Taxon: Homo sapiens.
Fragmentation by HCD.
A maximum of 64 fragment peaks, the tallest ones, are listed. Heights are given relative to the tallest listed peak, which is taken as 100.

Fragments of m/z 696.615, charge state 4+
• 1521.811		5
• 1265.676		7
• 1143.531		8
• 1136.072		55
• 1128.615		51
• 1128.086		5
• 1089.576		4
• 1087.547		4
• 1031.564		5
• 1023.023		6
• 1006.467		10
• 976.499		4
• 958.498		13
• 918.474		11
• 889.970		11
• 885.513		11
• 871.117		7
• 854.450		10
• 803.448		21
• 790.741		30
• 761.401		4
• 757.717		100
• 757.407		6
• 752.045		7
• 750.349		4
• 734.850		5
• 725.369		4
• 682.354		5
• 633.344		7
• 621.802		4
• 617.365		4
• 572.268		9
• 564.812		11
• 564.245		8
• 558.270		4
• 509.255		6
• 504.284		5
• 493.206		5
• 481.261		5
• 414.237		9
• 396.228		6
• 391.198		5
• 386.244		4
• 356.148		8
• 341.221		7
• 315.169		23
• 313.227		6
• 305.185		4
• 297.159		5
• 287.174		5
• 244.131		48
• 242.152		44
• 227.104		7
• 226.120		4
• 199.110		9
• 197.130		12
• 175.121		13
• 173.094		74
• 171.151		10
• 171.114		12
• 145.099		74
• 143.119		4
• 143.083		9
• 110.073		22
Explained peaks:
  757.717 y20+++
  145.099 a2
  173.094 b2
  1136.072 y20++
  1128.615 y9
  244.131 b3
  242.152 int(AAV)
  790.741 y21+++
  315.169 b4
  110.073 immonium H
  803.448 y6
  175.121 y1
  958.498 y17++
  197.130 int(VP)
  171.114 int(AV)
  889.970 y16++
  564.812 y9++
  918.474 y7
  854.450 y15++
  414.237 b5
  143.083 int(AA)
  199.110 int(PE-CO)
  564.245 int(PEQ[Deamidated]HA)
  356.148 int(PEQ[Deamidated])
  227.104 int(PE)
  1265.676 y10
  871.117 y24+++
  633.344 y10++
  341.221 int(AAVV)
  1023.023 y18++
  396.228 b5-H2O
  1031.564 y8
  504.284 y4
  297.159 b4-H2O
  493.206 int(PEQ[Deamidated]H)
  287.174 a4
  391.198 y3
  682.354 y18+++
  761.401 y13++
  226.120 b3-H2O
  1087.547 y19++
  143.119 int(AV-CO)
  617.365 y5
  725.369 y19+++
  386.244 a5
Interpretation: TAAAVVPEQ[Deamidated]HASVAGQHPLDWLLTDR
Match probability: 99%
Modified residues: deamidation on Q9 | Molecular formula: C123H191N35O39 | Monoisotopic mass: 2782.4038 Da | Backbone bonds with an ion: 20 of 25 | Stretches of unproven order: T1-A2, S12-V13, A14-Q16, T24-D25